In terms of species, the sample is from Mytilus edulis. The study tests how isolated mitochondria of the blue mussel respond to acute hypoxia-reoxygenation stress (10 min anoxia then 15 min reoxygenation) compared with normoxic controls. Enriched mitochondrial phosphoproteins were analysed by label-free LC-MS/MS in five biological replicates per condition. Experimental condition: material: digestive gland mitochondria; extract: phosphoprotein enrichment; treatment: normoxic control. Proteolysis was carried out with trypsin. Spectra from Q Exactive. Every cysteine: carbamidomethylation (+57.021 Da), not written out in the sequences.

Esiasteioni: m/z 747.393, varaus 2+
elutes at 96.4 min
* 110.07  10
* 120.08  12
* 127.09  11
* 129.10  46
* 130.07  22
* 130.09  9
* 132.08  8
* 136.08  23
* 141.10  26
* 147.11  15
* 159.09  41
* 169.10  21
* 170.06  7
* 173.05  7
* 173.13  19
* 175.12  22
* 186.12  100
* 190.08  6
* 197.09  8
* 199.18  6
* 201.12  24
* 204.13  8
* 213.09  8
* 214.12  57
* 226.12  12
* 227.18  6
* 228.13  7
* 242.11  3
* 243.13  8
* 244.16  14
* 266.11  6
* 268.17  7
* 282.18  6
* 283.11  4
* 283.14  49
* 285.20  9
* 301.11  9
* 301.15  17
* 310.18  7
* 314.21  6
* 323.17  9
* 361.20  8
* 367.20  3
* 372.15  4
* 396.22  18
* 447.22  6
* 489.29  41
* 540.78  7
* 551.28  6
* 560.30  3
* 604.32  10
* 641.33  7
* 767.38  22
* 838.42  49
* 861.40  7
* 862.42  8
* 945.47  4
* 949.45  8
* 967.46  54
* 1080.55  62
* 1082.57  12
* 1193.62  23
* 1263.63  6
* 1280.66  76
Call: NVSLLEAYDKWR
Reliability: confident
Mods: none; Calculated monoisotopic mass: 1492.7674 Da; Share of listed intensity explained: 67%; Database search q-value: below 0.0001; Measured neutral mass: 1492.771 Da
Fragment assignments: 186.12: a2 | 1280.66: y10 | 1080.55: y8 | 214.12: b2 | 967.46: y7 | 283.14: b3-H2O | 838.42: y6 | 159.09: imm(W) | 489.29: y3 | 201.12: int SL | 1193.62: y9 | 136.08: imm(Y) | 767.38: y5 | 175.12: y1 | 173.13: int SL-CO | 396.22: b4-H2O | 301.15: b3 | 604.32: y4 | 361.20: y2 | 949.45: y7-H2O | 197.09: b2-NH3 | 243.13: int LE | 540.78: y8²⁺ | 1263.63: y10-NH3 | 314.21: int SLL | 199.18: int LL-CO | 227.18: int LL